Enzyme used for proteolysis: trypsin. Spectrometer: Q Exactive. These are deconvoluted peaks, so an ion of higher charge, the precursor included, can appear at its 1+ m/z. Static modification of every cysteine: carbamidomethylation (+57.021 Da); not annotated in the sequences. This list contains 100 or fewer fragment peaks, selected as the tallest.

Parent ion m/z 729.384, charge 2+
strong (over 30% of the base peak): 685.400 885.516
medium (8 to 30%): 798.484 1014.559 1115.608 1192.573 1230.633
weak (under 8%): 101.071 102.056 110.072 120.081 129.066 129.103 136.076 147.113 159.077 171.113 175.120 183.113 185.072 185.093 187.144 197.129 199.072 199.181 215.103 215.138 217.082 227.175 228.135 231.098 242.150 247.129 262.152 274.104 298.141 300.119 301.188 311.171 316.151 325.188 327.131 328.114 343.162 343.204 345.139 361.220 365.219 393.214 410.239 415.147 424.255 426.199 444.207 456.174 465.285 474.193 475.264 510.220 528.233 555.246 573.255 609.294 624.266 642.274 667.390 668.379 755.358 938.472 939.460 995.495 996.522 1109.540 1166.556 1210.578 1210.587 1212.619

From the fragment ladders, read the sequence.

At charge 2+, a precursor m/z of 729.384 gives a neutral mass of 1456.753 Da.

y series, read from the C-terminus, starting from water plus a proton (19.018):
y1 175.120: +156.102 = R
y2 262.152: +87.032 = S
y3 361.220: +99.068 = V
y4 475.264: +114.044 = N
y6 685.400: +210.136 = perhaps L/I + P (order unknown)
y7 798.484: +113.084 = L/I
y8 885.516: +87.032 = S
y9 1014.559: +129.043 = E
y10 1115.608: +101.049 = T
y11 1230.633: +115.025 = D
MH+ - last y ion: 227.13 = perhaps A + R, or L/I + N, or Q + V (order unknown)

b series | from N-terminus | start H+ (1.007):
b 129.066: +128.059 = perhaps Q, or A + G (order unknown)
b 228.135: +99.069 = V
b 343.162: +115.027 = D
b 444.207: +101.045 = T
b 573.255: +129.048 = E

Together the steps give {128.059}VDTESL{210.136}NVSR, with each open stretch written as its mass. Read L as L or I.

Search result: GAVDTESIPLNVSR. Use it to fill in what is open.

The gap of 128.059 is GA, calculated 128.059.
The gap of 210.136 is PL, calculated 210.137.
Its calculated mass is 1456.752 Da, and the precursor gives 1456.753.

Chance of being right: 0.99
Peak labels: 101.071 a2, 102.056 immonium E, 129.066 b2, 171.113 internal AV, 175.120 y1, 199.072 internal DT-H2O, 215.103 internal VD, 217.082 internal DT, 228.135 b3, 231.098 internal TE, 262.152 y2, 298.141 internal VDT-H2O, 316.151 internal VDT, 325.188 internal PLN, 343.162 b4, 361.220 y3, 424.255 internal PLNV, 426.199 b5-H2O, 444.207 b5, 475.264 y4, 555.246 b6-H2O, 573.255 b6, 642.274 b7-H2O, 667.390 y6-H2O, 668.379 y6-NH3, 685.400 y6, 755.358 b8-H2O, 798.484 y7, 885.516 y8, 1014.559 y9, 1115.608 y10, 1212.619 y11-H2O, 1230.633 y11